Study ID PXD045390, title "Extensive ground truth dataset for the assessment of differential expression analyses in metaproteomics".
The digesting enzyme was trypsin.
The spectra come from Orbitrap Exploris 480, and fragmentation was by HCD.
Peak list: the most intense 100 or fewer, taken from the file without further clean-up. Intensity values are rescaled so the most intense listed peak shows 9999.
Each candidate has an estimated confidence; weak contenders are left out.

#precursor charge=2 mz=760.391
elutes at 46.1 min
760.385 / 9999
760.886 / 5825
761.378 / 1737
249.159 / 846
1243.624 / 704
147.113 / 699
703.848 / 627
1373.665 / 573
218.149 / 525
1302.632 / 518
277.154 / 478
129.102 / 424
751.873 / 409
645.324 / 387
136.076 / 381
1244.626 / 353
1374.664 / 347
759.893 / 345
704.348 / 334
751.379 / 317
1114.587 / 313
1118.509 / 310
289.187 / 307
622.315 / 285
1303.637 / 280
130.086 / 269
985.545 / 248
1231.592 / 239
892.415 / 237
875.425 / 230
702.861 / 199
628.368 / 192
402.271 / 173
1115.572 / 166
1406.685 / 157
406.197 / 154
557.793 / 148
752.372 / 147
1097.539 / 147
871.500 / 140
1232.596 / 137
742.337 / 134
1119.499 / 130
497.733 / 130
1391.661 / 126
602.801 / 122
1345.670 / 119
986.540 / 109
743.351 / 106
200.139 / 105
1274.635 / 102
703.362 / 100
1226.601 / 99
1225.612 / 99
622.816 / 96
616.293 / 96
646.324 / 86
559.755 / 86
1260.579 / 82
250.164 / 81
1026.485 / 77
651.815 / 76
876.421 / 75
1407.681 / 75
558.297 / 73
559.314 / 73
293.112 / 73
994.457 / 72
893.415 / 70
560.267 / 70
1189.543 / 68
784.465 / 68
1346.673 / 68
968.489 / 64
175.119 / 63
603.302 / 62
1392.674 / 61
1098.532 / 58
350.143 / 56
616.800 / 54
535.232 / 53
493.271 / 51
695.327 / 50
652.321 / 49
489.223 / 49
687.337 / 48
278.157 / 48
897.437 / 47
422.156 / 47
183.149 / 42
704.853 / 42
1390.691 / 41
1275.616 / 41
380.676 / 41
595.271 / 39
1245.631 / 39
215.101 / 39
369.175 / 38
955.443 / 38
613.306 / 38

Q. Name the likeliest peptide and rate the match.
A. IYEENSRPELAAK
Posterior probability: 99%

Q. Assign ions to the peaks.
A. 760.385 -> parent 2+, 760.886 -> parent 2+ isotope, 249.159 -> a2, 1243.624 -> y11, 147.113 -> y1, 703.848 -> y12 2+, 1373.665 -> b12, 218.149 -> y2, 1302.632 -> b11, 277.154 -> b2, 129.102 -> y1-H2O, 751.873 -> parent-NH3 2+, 136.076 -> immonium Y, 1244.626 -> y11 isotope, 1374.664 -> b12 isotope, 704.348 -> y12 2+ isotope, 751.379 -> parent-H2O 2+, 1114.587 -> y10, 1118.509 -> b9, 289.187 -> y3, 622.315 -> y11 2+, 1303.637 -> b11 isotope, 130.086 -> y1-NH3, 985.545 -> y9, 1231.592 -> b10, 892.415 -> b7, 628.368 -> y6, 402.271 -> y4, 1406.685 -> y12, 406.197 -> b3, 557.793 -> y10 2+, 752.372 -> parent-NH3 2+ isotope, 871.500 -> y8, 1232.596 -> b10 isotope, 1345.670 -> a12, 986.540 -> y9 isotope, 200.139 -> y2-H2O, 1274.635 -> a11, 1226.601 -> y11-NH3, 1225.612 -> y11-H2O, 622.816 -> y11 2+ isotope, 616.293 -> b10 2+, 559.755 -> b9 2+, 250.164 -> a2 isotope, 651.815 -> b11 2+, 1407.681 -> y12 isotope, 558.297 -> y10 2+ isotope, 293.112 -> int(YE), 893.415 -> b7 isotope, 784.465 -> y7, 1346.673 -> a12 isotope, 616.800 -> b10 2+ isotope, 535.232 -> b4, 493.271 -> y9 2+, 695.327 -> y12-NH3 2+, 652.321 -> b11 2+ isotope, 687.337 -> b12 2+, 278.157 -> b2 isotope, 422.156 -> int(YEE), 704.853 -> y12 2+ 2nd isotope, 1245.631 -> y11 2nd isotope, 613.306 -> y11-H2O 2+

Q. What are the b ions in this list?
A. b2, b3, b4, b7, b9, b10, b11 and b12.

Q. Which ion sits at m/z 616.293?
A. m/z 616.293 is assigned as b10 2+, that is, the first 10 residues (IYEENSRPEL), charge 2+.

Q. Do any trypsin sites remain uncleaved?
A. No missed cleavages.